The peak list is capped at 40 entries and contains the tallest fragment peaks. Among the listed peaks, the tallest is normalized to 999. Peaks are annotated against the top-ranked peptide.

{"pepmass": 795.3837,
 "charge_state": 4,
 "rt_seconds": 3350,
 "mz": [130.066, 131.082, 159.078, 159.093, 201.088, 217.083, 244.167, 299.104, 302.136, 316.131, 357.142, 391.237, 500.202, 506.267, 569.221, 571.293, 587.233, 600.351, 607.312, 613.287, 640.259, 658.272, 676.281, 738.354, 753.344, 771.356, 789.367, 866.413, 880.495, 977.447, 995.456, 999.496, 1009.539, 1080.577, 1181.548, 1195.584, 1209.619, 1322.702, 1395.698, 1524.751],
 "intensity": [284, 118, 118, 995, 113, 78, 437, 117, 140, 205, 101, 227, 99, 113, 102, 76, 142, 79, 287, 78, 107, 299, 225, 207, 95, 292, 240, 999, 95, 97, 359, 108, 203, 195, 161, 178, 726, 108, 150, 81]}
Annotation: 131.08: a2 | 159.08: b2 | 159.09: imm(W) | 201.09: int EA | 217.08: int SE | 244.17: y2 | 302.14: int TEA | 316.13: int EW | 357.14: b4-H2O | 391.24: y3 | 506.27: y4 | 587.23: b6-H2O | 607.31: y5 | 658.27: b7-H2O | 676.28: b7 | 738.35: y6 | 771.36: b8-H2O | 789.37: b8 | 866.41: y8 | 977.45: y9-H2O | 995.46: y9 | 999.50: b19++ | 1181.55: y10 | 1195.58: y21++
Suggested sequence: SASETEALPSETRPLVEAEWEAGMTDFPK, probability 0.90
Precursor error: +7.7 ppm
Bond coverage: 11 of 28
Protein's organism: Homo sapiens
Measured neutral mass: 3177.506 Da
Order taken from the database: S1-A2, S3-A7, P9-E19, A22-G23, P28-K29

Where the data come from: Sample: Homo sapiens. Peptides were generated by digestion with trypsin. Fragmentation | HCD.